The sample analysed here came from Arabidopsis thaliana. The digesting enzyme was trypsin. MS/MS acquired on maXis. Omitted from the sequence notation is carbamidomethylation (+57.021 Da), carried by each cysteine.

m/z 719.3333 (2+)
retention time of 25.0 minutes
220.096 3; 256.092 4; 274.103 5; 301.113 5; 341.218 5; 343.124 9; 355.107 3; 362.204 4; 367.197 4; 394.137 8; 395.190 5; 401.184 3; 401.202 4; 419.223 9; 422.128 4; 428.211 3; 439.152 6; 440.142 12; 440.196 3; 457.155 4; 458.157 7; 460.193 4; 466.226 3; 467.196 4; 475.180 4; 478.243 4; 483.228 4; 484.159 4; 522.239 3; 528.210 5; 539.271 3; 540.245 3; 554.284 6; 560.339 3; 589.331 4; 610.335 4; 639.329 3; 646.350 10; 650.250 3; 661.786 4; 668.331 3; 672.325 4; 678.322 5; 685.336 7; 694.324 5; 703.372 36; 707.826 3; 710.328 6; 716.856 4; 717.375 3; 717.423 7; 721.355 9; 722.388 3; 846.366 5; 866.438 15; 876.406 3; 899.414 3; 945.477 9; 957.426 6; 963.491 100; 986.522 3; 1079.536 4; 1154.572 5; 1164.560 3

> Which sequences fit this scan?
GESSNPYGGGLGTGGK
Confidence in the match: very strong
Competing matches: none

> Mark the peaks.
963.491 [y11]; 703.372 [y9]; 866.438 [y10]; 646.350 [y8]; 419.223 [y5]; 945.477 [y11-H2O]; 343.124 [b4-H2O]; 458.157 [b5-NH3]; 710.328 [p-H2O 2+]; 274.103 [b3]; 362.204 [y4]; 589.331 [y7]; 475.180 [b5]; 256.092 [b3-H2O]; 1164.560 [y13]; 539.271 [y12 2+]

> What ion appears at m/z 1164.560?
Identity of m/z 1164.560: y13 - the last 13 residues (SNPYGGGLGTGGK), charge 1+.

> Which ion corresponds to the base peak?
The peak at m/z 963.491 is the ion y11, which here means the last 11 residues (PYGGGLGTGGK), charge 1+.

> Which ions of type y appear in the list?
y4, y5, y7, y8, y9, y10, y11, y12 and y13.